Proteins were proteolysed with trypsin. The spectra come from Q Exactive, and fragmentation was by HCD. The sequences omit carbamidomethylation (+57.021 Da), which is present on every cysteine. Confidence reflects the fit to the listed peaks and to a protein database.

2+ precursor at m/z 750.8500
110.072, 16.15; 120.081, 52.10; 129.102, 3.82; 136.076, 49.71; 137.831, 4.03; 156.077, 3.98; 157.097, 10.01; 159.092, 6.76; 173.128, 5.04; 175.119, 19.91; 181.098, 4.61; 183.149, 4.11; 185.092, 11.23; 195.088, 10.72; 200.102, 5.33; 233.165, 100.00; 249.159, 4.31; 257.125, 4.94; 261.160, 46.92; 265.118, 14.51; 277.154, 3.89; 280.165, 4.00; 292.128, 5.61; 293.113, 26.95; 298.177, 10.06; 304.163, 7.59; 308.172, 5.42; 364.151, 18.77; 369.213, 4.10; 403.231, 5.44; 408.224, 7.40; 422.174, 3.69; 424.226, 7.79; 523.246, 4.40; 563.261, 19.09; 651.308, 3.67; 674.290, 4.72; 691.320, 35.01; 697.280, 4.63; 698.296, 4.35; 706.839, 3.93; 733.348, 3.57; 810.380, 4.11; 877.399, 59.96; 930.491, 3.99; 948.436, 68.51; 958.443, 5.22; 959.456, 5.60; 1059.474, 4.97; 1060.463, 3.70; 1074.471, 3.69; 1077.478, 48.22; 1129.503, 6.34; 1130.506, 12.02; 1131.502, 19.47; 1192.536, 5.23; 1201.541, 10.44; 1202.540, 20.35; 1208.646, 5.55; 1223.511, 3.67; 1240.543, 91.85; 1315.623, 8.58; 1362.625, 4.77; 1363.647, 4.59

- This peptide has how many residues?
  Peptide length = 11 residues.

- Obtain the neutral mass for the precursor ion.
  1499.685 Da = 2 × (m/z − 1.00728).

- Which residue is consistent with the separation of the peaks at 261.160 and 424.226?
  The gap comes to 163.066. The residue that fits is tyrosine (Y), residue mass 163.063.

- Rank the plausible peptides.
  1. FIYEAWQCVER: 99%

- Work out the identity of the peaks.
  a2 (233.165), y9 (1240.543), y7 (948.436), y6 (877.399), imm. F (120.081), imm. Y (136.076), y8 (1077.478), b2 (261.160), y5 (691.320), int(YE) (293.113), y1 (175.119), y4 (563.261), int(YEA) (364.151), int(YE-CO) (265.118), b3 (424.226), y2 (304.163), imm. W (159.092), y3 (403.231), y8-H2O (1059.474), y5-NH3 (674.290), int(IY-CO) (249.159), b6 (810.380), int(IY) (277.154), y8-NH3 (1060.463), y9-NH3 (1223.511)

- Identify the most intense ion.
  The identity of the m/z 233.165 peak is a2: the first 2 residues (FI), charge 1+, minus CO.